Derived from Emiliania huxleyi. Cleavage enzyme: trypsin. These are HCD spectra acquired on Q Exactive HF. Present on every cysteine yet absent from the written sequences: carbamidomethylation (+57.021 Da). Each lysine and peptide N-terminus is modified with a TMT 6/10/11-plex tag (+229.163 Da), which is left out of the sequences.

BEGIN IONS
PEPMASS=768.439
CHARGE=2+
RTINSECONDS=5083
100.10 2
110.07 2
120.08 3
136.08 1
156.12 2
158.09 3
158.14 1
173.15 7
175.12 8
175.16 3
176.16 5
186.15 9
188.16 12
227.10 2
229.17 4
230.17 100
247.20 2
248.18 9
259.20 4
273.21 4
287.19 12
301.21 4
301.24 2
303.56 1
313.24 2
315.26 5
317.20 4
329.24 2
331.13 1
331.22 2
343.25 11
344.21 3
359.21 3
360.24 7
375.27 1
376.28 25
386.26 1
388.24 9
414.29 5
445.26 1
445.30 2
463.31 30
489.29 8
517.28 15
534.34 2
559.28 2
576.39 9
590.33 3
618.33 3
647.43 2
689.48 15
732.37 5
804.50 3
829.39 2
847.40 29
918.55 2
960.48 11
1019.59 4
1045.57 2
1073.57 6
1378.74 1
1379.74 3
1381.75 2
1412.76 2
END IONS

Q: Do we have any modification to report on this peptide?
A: No, none.

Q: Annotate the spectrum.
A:
* 376.28 = y1+
* 463.31 = y2+
* 576.39 = y3+
* 689.48 = y4+
* 804.50 = y5+
* 918.55 = y6+
* 1019.59 = y7+
* 287.19 = b1+
* 388.24 = b2+
* 517.28 = b3+
* 618.33 = b4+
* 732.37 = b5+
* 847.40 = b6+
* 960.48 = b7+
* 1073.57 = b8+
* 445.30 = y2-H2O+
* 829.39 = b6-H2O+
* 259.20 = a1+
* 360.24 = a2+
* 489.29 = a3+
* 590.33 = a4+
* 1045.57 = a8+
* 331.13 = int(TND)
* 230.17 = intact tag

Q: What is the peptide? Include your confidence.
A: {"GTETNDLISK": "99%"}

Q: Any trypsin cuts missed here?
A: None.

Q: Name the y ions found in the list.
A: y1, y2, y3, y4, y5, y6 and y7.